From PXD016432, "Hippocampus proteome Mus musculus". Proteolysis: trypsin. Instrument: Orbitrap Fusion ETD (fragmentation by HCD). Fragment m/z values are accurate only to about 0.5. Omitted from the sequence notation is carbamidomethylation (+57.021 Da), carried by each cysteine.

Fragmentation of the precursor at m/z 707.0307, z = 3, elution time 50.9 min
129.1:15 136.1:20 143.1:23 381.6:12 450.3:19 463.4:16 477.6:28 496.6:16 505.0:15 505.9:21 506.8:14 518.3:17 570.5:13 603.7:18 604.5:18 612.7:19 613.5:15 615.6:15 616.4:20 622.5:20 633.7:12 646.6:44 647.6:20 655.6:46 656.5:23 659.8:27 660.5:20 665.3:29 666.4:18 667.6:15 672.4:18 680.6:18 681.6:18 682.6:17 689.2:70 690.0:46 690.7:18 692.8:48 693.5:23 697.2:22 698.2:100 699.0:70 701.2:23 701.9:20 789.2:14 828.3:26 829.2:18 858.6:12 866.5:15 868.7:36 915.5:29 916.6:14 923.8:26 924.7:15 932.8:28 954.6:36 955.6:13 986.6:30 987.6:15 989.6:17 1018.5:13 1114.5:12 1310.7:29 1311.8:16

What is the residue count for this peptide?
It contains 17 residues.

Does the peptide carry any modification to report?
Yes, this peptide has carbamylation on the N-terminus.

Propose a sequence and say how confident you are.
(carb)-VLQCHKPVQASYFETLR
Chance of being right: 85%
Not ruled out: nothing close

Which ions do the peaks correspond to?
136.1,Imm-Y
143.1,b1
518.3,y4
646.6,b11++
655.6,y11++
665.3,y5
701.2,parent-H2O+++
828.3,y6
868.7,y14++
915.5,y7
932.8,y15++
986.6,y8
987.6,y8 13C
1114.5,y9
1310.7,y11
1311.8,y11 13C

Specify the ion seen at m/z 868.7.
The m/z 868.7 peak is y14++, meaning the last 14 residues (CHKPVQASYFETLR), charge 2+.

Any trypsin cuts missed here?
Zero missed sites.